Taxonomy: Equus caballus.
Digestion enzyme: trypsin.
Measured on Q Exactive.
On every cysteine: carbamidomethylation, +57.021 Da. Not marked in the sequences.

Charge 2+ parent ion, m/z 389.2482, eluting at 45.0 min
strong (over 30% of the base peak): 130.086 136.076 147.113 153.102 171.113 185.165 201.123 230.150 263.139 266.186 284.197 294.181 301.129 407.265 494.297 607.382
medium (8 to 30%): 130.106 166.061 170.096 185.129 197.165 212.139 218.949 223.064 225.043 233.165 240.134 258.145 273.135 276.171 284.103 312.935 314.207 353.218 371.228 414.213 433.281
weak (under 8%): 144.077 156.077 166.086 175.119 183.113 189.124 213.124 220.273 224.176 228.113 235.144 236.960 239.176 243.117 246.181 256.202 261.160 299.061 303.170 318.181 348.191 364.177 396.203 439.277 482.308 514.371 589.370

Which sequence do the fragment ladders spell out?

The precursor's neutral mass is 776.482 Da, given m/z 389.2482 and charge 2+.

The y-ion series, read from the C-terminus, with a start of 19.018 (water plus a proton):
y1 147.113: +128.095 = K
y2 294.181: +147.068 = F
y3 407.265: +113.084 = L/I
y4 494.297: +87.032 = S
y5 607.382: +113.085 = L/I
Subtracting the last y ion from MH+: 170.11 = a gap that fits A + V, or G + L/I (order open)

b fragments, read from the N-terminus, starting with one proton (1.007):
b2 171.113: +170.106 = a gap that fits A + V, or G + L/I (order open)
b3 284.197: +113.084 = L/I
b4 371.228: +87.031 = S
The gap from the last b ion to the whole peptide (MH+, less water) is 388.25, which corresponds to an unresolved gap

From these steps alone: [gap 170.106]LSLFK. Each L may be isoleucine.

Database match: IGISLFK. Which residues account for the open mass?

IG accounts for the 170.106 gap (calc. 170.106).
Its calculated mass is 776.480 Da, and the precursor gives 776.482.

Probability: 95%
Marked peaks: 147.113 -> y(1) | 294.181 -> y(2) | 407.265 -> y(3) | 494.297 -> y(4) | 607.382 -> y(5) | 171.113 -> b(2) | 284.197 -> b(3) | 371.228 -> b(4) | 130.086 -> y(1)-NH3 | 276.171 -> y(2)-H2O | 589.370 -> y(5)-H2O | 153.102 -> b(2)-H2O | 266.186 -> b(3)-H2O | 353.218 -> b(4)-H2O | 256.202 -> a(3) | 183.113 -> int. IS-H2O | 201.123 -> int. IS | 233.165 -> int. LF-CO | 240.134 -> int. GIS-H2O | 258.145 -> int. GIS | 261.160 -> int. LF | 314.207 -> int. ISL | 348.191 -> int. SLF